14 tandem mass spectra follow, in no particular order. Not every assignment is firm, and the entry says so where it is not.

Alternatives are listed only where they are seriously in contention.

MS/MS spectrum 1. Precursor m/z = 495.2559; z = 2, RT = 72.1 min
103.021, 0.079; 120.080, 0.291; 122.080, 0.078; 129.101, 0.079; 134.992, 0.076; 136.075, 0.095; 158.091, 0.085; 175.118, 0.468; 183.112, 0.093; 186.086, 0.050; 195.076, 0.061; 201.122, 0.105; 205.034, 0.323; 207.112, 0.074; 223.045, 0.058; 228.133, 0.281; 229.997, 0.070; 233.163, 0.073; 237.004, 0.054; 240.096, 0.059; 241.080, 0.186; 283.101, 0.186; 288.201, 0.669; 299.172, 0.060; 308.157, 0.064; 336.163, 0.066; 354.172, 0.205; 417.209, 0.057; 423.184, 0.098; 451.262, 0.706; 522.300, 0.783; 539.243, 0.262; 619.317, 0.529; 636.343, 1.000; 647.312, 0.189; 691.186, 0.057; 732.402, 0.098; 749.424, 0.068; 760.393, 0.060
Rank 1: [-17.0265]-QELNAYLR, very strong, 99%
Assigned peaks:
636.343,y5
522.300,y4
451.262,y3
288.201,y2
619.317,y5-NH3
175.118,y1
228.133,internal LN
539.243,b5
241.080,b2
732.402,y6-NH3
136.075,Imm-Y
158.091,y1-NH3
749.424,y6
299.172,internal LNA
186.086,internal NA

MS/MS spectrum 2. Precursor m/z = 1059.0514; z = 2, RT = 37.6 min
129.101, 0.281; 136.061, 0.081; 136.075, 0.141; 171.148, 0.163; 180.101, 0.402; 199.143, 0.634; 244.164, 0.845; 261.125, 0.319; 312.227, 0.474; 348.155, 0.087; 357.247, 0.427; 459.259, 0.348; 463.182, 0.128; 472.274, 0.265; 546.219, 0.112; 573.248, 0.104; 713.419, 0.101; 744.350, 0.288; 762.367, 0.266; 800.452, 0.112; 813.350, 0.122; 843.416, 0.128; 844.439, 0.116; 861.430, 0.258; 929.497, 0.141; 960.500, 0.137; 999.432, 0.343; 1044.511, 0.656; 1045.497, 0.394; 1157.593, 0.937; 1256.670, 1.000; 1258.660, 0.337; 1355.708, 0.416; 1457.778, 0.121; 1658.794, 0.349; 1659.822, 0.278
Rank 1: VVLM[+15.9949]SDTVVLDESQLDLPK, very strong, 99%
Assigned peaks:
1256.670,y11
1157.593,y10
244.164,y2
1044.511,y9
199.143,b2
312.227,b3
357.247,y3
459.259,b4
261.125,internal LM[+15.9949]
744.350,b7-H2O
129.101,y1-H2O
762.367,b7
472.274,y4
861.430,b8
171.148,a2
929.497,y8
960.500,b9
463.182,internal LM[+15.9949]SD
843.416,b8-H2O
800.452,y7
713.419,y6
348.155,internal LM[+15.9949]S

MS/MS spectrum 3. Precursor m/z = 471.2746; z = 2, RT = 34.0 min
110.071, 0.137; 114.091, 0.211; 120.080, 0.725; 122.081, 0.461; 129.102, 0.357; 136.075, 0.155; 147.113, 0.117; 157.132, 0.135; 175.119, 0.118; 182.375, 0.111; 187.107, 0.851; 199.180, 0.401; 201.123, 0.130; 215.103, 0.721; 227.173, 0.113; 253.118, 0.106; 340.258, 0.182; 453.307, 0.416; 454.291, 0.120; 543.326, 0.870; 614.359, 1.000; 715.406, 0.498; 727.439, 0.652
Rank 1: DVLAGLTPR, very strong, 99%
Assigned peaks:
614.359,y6
543.326,y5
187.107,a2
215.103,b2
727.439,y7
175.119,y1

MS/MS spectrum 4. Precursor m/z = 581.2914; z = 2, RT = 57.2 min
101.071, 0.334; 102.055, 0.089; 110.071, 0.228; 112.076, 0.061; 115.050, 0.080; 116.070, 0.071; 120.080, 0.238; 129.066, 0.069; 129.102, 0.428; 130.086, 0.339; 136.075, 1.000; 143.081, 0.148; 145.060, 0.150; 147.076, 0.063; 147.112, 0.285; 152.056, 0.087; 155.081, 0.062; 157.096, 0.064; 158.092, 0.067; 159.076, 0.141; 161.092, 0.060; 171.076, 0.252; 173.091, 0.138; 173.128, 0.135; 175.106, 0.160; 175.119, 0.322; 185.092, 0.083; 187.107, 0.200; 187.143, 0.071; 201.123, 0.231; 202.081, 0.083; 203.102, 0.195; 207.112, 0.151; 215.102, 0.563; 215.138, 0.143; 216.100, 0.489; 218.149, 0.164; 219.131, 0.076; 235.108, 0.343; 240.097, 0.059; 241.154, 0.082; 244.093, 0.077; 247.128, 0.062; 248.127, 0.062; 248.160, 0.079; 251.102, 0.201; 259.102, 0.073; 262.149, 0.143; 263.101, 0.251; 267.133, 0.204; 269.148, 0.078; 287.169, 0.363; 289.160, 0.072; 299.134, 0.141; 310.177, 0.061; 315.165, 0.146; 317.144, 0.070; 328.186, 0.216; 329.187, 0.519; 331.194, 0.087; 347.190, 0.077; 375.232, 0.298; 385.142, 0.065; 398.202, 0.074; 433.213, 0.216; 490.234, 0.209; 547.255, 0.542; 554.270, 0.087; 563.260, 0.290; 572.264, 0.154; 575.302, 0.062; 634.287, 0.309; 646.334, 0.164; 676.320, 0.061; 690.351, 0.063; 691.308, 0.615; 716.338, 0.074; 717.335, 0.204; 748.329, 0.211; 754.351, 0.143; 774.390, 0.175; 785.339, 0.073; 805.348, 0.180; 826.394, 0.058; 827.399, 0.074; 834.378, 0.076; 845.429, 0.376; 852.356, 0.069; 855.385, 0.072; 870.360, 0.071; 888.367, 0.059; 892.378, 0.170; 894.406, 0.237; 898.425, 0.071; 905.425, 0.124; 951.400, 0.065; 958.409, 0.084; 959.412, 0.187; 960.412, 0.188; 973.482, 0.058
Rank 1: STQAQADIEAK, very strong, 99%
Assigned peaks:
129.102,y1-H2O
845.429,y8
130.086,y1-NH3
101.071,Imm-Q
147.112,y1
171.076,b2-H2O
201.123,y2-NH3
774.390,y7
646.334,y6
218.149,y2
299.134,b3-H2O
102.055,Imm-E
347.190,y3
317.144,b3
575.302,y5
161.092,a2
973.482,y9

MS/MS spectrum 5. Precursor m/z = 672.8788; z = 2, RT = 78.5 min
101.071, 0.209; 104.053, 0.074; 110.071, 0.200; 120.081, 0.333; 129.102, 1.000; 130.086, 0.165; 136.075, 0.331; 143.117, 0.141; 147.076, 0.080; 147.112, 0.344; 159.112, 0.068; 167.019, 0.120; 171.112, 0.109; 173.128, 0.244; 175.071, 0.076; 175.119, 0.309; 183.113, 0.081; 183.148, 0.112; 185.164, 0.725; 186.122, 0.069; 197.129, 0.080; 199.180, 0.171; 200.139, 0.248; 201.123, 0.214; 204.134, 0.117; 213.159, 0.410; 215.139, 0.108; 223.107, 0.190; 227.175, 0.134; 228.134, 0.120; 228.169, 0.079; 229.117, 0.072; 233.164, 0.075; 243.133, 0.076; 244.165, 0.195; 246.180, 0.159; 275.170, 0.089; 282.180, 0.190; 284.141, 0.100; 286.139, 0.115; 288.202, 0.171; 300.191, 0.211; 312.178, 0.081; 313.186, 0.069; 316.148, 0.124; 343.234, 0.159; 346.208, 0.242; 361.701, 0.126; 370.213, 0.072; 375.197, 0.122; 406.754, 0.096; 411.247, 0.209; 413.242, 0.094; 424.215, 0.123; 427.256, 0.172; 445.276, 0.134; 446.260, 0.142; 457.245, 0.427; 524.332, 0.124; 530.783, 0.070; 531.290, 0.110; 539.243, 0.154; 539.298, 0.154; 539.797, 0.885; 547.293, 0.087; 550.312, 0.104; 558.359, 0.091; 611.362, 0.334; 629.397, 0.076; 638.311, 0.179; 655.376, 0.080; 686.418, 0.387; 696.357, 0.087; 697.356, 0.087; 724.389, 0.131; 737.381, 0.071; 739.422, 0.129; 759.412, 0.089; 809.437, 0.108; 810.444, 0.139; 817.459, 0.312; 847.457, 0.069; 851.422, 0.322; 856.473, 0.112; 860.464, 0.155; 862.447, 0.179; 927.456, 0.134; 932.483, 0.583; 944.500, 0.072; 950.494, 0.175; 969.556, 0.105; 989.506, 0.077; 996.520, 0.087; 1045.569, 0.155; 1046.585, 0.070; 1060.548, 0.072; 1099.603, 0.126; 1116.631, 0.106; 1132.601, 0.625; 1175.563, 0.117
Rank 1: VLSLDMGALVAGAK, very strong, 99%
Assigned peaks:
129.102,y1-H2O
185.164,a2
1132.601,y12
932.483,y10
213.159,b2
686.418,y8
147.112,y1
817.459,y9
200.139,y2-H2O
346.208,y4
201.123,y2-NH3
300.191,b3
282.180,b3-H2O
130.086,y1-NH3
1045.569,y11
445.276,y5
316.148,internal SLD
228.134,internal VAG
558.359,y6
275.170,y3
629.397,y7
104.053,Imm-M

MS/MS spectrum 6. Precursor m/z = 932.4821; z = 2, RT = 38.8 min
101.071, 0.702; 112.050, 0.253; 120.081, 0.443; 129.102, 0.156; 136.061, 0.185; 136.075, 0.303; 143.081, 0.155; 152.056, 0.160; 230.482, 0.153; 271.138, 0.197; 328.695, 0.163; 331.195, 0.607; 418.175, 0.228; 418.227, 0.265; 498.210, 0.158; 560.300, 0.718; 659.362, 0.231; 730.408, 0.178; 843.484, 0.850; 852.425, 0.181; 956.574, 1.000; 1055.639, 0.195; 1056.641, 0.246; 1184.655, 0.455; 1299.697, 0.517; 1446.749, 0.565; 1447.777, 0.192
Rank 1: AAQM[+15.9949]FDEVIIAVAASPSK, very strong, 99%
Assigned peaks:
956.574,y10
843.484,y9
560.300,y6
101.071,Imm-Q
331.195,y3
1446.749,b14
1299.697,y13
120.081,Imm-F
418.227,y4
1056.641,y11 iso1
659.362,y7
418.175,b4
271.138,b3
1055.639,y11
852.425,y16-H2O 2+
730.408,y8
129.102,y1-H2O
143.081,b2

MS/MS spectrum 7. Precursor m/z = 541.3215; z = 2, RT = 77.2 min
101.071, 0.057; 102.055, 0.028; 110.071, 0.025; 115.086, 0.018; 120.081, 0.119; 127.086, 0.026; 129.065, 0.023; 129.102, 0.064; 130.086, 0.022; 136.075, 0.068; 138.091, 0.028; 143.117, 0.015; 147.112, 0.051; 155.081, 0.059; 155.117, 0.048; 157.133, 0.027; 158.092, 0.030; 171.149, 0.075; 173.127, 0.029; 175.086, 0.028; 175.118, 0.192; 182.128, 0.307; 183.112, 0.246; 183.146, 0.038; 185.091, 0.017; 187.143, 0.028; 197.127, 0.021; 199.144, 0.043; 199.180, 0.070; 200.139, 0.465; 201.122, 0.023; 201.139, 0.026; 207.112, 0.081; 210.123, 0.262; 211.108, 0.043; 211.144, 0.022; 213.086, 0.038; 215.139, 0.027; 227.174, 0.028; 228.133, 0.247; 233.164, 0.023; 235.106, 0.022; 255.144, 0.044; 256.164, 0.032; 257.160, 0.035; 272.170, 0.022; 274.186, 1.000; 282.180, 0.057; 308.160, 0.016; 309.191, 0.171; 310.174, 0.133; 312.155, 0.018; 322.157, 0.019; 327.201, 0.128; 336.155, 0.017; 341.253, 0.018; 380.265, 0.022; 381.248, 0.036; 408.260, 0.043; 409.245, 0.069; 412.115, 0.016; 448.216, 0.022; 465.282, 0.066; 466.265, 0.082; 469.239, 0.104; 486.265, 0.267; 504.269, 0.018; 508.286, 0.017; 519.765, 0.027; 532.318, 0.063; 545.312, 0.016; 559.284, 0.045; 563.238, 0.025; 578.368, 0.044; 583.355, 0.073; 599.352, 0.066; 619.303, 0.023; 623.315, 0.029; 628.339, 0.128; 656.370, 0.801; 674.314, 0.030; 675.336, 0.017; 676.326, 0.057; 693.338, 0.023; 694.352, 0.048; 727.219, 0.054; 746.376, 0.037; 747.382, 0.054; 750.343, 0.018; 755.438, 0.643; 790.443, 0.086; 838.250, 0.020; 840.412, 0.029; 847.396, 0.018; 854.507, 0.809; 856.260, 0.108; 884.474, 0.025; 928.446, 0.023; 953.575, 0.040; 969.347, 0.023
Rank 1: QVVVGLPDVR, very strong, 99%
Assigned peaks:
274.186,y2
854.507,y8
656.370,y6
755.438,y7
200.139,a2
486.265,y4
210.123,b2-H2O
228.133,b2
175.118,y1
309.191,b3-H2O
310.174,b3-NH3
327.201,b3
469.239,y4-NH3
790.443,b8-H2O
466.265,b5-NH3
171.149,internal VV-CO
409.245,b4-NH3
599.352,y5
465.282,b5-H2O
532.318,precursor-H2O 2+
101.071,a1
578.368,b6-H2O
408.260,b4-H2O
199.144,internal VV
211.108,b2-NH3
953.575,y9
213.086,internal PD
257.160,y2-NH3
256.164,internal VVG
158.092,y1-NH3
211.144,internal LP
312.155,internal PDV
185.091,internal PD-CO

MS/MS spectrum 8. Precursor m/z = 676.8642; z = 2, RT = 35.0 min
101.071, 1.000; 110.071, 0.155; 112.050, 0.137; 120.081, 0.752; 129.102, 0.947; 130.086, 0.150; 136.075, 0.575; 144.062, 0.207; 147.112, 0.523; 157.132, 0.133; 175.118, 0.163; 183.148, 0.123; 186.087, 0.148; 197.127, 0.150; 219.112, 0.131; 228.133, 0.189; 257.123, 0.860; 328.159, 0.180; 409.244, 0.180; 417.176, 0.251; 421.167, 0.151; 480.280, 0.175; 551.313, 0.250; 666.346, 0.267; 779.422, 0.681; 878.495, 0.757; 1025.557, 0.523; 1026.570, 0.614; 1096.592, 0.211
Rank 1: AGQAFVIDAAYVK, very strong, 99%
Assigned peaks:
101.071,a2
129.102,y1-H2O
257.123,b3
878.495,y8
120.081,Imm-F
779.422,y7
1026.570,y9 iso1
136.075,Imm-Y
1025.557,y9
147.112,y1
666.346,y6
551.313,y5
1096.592,y10
328.159,b4
409.244,y3
480.280,y4
421.167,internal DAAY
130.086,y1-NH3
186.087,internal GQ
219.112,internal AF

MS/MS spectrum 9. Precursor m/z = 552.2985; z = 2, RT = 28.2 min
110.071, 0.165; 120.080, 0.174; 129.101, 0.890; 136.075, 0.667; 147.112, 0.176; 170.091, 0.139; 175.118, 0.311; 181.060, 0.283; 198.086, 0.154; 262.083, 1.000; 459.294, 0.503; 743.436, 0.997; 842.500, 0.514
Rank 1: NM[+15.9949]VANVLQAK, strong, 90%
Assigned peaks:
262.083,b2
743.436,y7
129.101,y1-H2O
842.500,y8
459.294,y4
147.112,y1
198.086,b2-CH4SO

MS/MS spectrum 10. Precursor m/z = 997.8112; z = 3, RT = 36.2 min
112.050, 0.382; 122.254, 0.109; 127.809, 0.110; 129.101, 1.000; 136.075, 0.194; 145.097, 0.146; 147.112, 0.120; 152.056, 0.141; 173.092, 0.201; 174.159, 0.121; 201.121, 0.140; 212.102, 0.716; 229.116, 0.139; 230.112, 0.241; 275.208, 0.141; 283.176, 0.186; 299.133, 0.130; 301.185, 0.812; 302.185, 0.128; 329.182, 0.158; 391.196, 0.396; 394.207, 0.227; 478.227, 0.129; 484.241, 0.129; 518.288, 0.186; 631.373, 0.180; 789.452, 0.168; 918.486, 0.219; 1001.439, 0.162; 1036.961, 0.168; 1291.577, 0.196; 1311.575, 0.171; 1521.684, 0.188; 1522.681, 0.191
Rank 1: ATGVSLNYIAYGM[+15.9949]LTEDEEESALNEKK, very strong, 99%
Assigned peaks:
129.101,y1-H2O
301.185,a4
212.102,b3-H2O
391.196,internal LNY
230.112,b3
918.486,y8
173.092,b2
1291.577,y11
136.075,Imm-Y
1522.681,y13 iso1
1521.684,y13
518.288,y4
631.373,y5
789.452,y7
1036.961,y18 2+
1001.439,y17 2+
329.182,b4
145.097,a2
275.208,y2
201.121,internal SL
478.227,internal SLNY
147.112,y1

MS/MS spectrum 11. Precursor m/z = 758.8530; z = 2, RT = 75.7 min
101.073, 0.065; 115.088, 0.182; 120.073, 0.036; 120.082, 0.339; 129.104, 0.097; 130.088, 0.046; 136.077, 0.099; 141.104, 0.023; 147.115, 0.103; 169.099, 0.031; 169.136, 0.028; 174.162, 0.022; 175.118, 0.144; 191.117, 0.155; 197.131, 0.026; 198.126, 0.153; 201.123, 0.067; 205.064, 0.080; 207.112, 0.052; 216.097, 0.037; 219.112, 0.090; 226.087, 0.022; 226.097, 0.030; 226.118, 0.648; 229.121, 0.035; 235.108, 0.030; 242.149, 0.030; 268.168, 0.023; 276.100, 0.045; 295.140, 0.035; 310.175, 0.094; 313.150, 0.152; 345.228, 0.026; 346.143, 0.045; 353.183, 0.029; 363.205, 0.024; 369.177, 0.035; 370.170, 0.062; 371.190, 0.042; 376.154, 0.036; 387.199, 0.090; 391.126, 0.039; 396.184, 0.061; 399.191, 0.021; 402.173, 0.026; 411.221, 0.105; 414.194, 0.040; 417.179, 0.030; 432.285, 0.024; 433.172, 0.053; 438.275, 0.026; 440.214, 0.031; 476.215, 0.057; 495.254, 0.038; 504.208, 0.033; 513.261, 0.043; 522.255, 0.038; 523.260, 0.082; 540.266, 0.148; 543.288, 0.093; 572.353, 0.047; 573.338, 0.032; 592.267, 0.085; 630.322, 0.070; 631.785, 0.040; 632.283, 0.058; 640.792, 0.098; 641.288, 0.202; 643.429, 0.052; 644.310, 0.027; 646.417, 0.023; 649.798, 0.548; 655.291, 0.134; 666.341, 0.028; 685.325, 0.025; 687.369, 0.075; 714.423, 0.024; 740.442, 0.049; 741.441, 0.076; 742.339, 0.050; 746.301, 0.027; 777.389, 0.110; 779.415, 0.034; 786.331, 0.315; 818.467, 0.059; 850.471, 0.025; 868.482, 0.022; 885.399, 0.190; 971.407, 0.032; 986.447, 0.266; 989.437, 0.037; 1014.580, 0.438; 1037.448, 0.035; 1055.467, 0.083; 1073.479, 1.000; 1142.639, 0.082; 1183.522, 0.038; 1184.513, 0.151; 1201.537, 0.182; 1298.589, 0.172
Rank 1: FAPQSTVMDETYK, very strong, 99%
Assigned peaks:
1073.479,y9
226.118,internal PQ
649.798,y11 2+
120.082,Imm-F
786.331,y6
986.447,y8
641.288,y11-NH3 2+
885.399,y7
1201.537,y10
1298.589,y11
191.117,a2
313.150,internal PQS
1184.513,y10-NH3
540.266,y4
655.291,y5
411.221,y3
147.115,y1
136.077,Imm-Y
640.792,y11-H2O 2+
310.175,y2
219.112,b2
592.267,y10-H2O 2+
1055.467,y9-H2O
201.123,internal TV
130.088,y1-NH3
346.143,internal VMD
414.194,internal PQST
522.255,y4-H2O
1183.522,y10-H2O
216.097,internal QS
295.140,internal PQS-H2O

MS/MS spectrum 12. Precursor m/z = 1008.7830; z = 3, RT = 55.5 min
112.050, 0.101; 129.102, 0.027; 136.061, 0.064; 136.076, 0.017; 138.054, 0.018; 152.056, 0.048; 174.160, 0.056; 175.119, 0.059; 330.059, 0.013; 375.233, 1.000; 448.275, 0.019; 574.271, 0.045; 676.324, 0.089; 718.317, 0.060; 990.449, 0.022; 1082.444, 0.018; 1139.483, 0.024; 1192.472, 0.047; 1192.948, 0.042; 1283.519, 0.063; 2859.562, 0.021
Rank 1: no reliable match

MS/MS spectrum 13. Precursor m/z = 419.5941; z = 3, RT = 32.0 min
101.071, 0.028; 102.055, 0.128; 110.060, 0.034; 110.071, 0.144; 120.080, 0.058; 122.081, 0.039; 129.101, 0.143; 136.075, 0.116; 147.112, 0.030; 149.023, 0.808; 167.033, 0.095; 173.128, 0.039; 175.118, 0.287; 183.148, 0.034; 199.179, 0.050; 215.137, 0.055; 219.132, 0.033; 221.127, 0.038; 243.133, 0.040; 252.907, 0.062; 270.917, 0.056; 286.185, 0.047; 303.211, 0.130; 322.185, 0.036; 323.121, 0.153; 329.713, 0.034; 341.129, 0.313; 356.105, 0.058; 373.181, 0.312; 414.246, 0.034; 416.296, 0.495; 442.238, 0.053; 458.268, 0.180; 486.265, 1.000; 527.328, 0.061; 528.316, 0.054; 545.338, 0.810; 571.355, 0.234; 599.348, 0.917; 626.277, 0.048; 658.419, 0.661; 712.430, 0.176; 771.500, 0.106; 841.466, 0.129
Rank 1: no reliable match

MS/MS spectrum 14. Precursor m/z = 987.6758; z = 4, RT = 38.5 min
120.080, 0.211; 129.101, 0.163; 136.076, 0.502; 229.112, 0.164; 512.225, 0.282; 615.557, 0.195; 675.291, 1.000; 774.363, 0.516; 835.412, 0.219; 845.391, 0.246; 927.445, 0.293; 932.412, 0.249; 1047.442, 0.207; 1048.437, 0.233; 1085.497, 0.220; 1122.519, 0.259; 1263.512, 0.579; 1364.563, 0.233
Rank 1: unidentified

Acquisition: The sample is from Vibrio cholerae O1 biovar El Tor str. N16961. Co-immunoprecipitation proteomics to identify proteins binding the small protein VcdP in Vibrio cholerae. Wild-type cells carrying an empty vector control or a SPA-tagged VcdP over-expression plasmid were pulled down with anti-FLAG antibody, in three replicates each. Sample details: material: cell lysate immunoprecipitate; genotype: wild type with SPA-tagged vcdP over-expression plasmid; treatment: anti-FLAG pull-down; medium: LB; time: mid-log phase. Enzyme: trypsin. Spectra were acquired by HCD fragmentation; the instrument was Q Exactive Plus.